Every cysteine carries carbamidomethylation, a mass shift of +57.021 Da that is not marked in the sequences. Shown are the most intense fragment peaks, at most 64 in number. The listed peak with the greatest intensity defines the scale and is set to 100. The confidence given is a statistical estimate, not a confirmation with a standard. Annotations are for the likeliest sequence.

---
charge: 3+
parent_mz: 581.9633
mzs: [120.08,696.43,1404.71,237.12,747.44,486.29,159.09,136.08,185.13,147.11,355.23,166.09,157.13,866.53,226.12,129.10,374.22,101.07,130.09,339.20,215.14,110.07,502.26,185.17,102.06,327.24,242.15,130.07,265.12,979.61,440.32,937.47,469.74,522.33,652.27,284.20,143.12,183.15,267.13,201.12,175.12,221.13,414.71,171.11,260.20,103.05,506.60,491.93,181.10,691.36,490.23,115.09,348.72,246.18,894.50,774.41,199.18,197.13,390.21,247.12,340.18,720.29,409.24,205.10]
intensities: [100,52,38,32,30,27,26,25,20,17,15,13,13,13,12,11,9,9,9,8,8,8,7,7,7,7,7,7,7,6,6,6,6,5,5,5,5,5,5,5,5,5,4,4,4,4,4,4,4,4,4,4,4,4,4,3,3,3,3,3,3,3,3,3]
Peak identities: 147.11 y1 +K, 246.18 y2 +V, 409.24 y3 +Y, 522.33 y4 +L, 747.44 y6 +PQ, 374.22 y6 2+, 894.50 y7 +F, 265.12 b2 +TY, 652.27 b5 +SNW, 129.10 y1-H2O, 130.09 y1-NH3, 237.12 a2, 339.20 int. PQL, 502.26 int. PQLY, 101.07 imm. Q, 120.08 imm. F, 136.08 imm. Y, 159.09 imm. W
Likeliest peptide: TYSNWPTFPQLYVK
ID confidence: 0.99
Other possibilities: none in contention
Mods: none
Calculated mass: 1742.8668 Da
Error: +0.7 ppm
Bonds covered: 8 of 13
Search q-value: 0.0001
Source protein: Glutaredoxin 3 (glrx3, Q5XJ54)
Residues: 286-299
Protein's organism: Danio rerio
Stretches of unproven order: T1-Y2, S3-W5, P6-T7, P9-Q10

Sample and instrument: Species of origin: Danio rerio. Recorded for this sample: material: larval heads. The proteins had been digested by trypsin. Run on Q Exactive. Processing: isotope clusters collapsed and converted to charge 1; other peaks left as measured.